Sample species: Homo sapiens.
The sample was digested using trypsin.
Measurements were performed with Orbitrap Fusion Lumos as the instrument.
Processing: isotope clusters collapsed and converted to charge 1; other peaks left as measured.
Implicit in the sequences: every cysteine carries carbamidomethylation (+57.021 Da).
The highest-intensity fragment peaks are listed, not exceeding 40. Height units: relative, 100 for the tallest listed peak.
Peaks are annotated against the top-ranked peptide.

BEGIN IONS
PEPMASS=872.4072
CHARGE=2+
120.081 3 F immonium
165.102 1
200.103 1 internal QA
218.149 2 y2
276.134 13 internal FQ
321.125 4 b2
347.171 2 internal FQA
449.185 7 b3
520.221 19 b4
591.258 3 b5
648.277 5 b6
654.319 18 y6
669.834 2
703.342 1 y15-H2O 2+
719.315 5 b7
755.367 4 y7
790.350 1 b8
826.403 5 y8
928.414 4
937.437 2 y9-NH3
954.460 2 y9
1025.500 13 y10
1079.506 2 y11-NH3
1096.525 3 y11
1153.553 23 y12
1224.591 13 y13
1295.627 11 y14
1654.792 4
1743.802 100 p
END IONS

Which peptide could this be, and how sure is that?
1. (ac)-MFQAAGAAQATPSHDAK - confident

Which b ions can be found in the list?
b2, b3, b4, b5, b6, b7 and b8.

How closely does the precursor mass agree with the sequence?
Calculated m/z: 872.4096; error: -2.7 ppm.

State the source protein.
LIM domain-containing protein 2 (LIMD2, Q9BT23), residues 1 to 17.